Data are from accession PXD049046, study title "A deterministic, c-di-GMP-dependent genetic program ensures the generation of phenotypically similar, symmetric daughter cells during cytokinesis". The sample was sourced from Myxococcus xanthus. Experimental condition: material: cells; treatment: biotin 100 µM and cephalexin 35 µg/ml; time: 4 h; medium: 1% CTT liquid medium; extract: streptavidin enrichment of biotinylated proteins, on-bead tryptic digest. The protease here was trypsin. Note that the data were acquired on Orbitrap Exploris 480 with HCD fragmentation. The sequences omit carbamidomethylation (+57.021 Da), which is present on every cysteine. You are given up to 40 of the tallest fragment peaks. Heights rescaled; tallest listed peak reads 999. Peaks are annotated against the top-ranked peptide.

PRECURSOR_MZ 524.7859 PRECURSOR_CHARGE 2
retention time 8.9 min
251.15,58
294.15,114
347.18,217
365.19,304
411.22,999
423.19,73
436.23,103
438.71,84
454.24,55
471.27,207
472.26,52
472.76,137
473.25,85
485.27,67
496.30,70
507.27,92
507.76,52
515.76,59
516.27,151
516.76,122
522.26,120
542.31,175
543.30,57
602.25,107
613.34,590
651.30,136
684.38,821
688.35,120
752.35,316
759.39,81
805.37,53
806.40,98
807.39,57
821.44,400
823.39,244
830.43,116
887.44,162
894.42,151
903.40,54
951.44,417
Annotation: y5 471.27; y6 +A 542.31; y7 +A 613.34; y8 +A 684.38; y9 +H 821.44; y9²⁺ 411.22; b3 +NLH 365.19; b4 +A 436.23; b3-H2O 347.18; precursor-NH3²⁺ 516.27; internal-LH 251.15
What it could be: {"NLHAAAPAGAR": 0.50, "NIHAAAPAGAR": 0.50}
Mass alone cannot separate the I and L versions.
Probably co-isolated: VGAATEVEM(+15.99)K (2+), giving y2 294.15; y5 651.30; y6 752.35; y7 823.39; y8 894.42; y9 951.44